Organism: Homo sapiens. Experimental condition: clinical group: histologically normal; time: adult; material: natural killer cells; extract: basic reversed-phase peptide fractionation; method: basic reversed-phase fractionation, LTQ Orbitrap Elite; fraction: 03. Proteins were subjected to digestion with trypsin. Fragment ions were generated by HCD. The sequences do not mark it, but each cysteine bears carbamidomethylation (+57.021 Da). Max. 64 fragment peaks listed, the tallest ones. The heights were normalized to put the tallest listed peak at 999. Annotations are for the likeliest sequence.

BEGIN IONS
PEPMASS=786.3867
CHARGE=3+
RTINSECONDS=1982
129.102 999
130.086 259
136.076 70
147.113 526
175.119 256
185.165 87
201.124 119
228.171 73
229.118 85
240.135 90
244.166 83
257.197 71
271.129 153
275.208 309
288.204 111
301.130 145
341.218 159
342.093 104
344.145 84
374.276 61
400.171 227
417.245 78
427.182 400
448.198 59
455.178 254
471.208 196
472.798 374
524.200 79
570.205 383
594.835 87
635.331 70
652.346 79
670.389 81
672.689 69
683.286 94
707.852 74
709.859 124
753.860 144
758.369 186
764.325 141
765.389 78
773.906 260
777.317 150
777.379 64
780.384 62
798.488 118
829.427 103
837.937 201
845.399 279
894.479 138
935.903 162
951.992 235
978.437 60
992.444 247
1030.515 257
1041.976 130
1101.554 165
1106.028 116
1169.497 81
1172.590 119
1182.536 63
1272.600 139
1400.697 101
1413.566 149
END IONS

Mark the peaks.
147.11 (y1 +K), 275.21 (y2 +K), 374.28 (y3 +V), 472.80 (y8^2), 594.84 (y10^2 +ED), 652.35 (y11^2 +D), 709.86 (y12^2 +D), 773.91 (y13^2 +K), 837.94 (y14^2 +Q), 894.48 (y15^2 +L), 951.99 (y16^2 +D), 672.69 (y17^3 +I), 342.09 (b3 +[-17.0265]-QDD), 455.18 (b4 +I), 570.21 (b5 +D), 683.29 (b6 +L), 1169.50 (b10), 1413.57 (b12 +ED), 935.90 (b16^2), 992.44 (b17^2 +L), 1041.98 (b18^2 +V), 1106.03 (b19^2 +K), 129.10 (y1-H2O), 130.09 (y1-NH3), 257.20 (y2-H2O), 1400.70 (y12-H2O), 765.39 (y13-NH3^2), 829.43 (y14-NH3^2), 427.18 (a4), 780.38 (precursor-H2O^3), 201.12 (int DI-CO), 228.17 (int VK), 229.12 (int DI), 344.15 (int DDI)

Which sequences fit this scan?
[-17.0265]-QDDIDLQKDDEDTREALVKK - 0.99